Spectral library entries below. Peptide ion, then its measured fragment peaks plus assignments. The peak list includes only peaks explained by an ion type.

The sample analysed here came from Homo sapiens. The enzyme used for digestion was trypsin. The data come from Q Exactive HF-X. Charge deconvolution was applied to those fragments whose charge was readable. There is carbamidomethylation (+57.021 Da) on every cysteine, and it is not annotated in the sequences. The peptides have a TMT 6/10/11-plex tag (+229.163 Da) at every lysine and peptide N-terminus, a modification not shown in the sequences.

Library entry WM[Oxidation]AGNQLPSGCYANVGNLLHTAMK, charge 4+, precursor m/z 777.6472
110.071 24 = Imm-H;
136.076 22 = Imm-Y;
230.170 60 = cleaved tag;
376.275 78 = y_1;
563.285 46 = b_2;
578.354 28 = y_3;
634.323 28 = b_3;
679.403 39 = y_4;
691.344 29 = b_4;
741.389 21 = b_5-CH4SO;
805.386 36 = b_5;
816.461 45 = y_5;
869.448 34 = b_6-CH4SO;
929.544 19 = y_6;
933.446 100 = b_6;
1046.531 25 = b_7;
1213.694 36 = y_9;
2062.042 24 = y_17
How sure: fairly high

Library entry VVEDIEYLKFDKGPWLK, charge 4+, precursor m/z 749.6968
120.081 21 = Imm-F;
136.076 23 = Imm-Y;
159.092 10 = Imm-W;
230.170 100 = cleaved tag;
301.244 12 = a_1;
329.239 21 = b_1;
376.276 39 = y_1;
489.360 8 = y_2;
672.376 25 = b_4;
772.493 8 = y_4;
829.516 9 = y_5;
914.505 8 = b_6;
1186.772 31 = y_6;
1810.006 17 = b_11;
2082.274 12 = y_11;
2324.400 15 = y_13;
2667.543 11 = y_16
How sure: high

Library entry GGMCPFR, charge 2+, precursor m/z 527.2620
120.081 8 = Imm-F;
133.043 15 = Imm-C(cam);
158.092 11 = y_1-NH3;
175.119 51 = y_1;
230.170 100 = cleaved tag;
402.214 15 = y_3-NH3;
475.254 19 = b_3;
607.290 16 = a_4;
635.285 27 = b_4
How sure: fairly high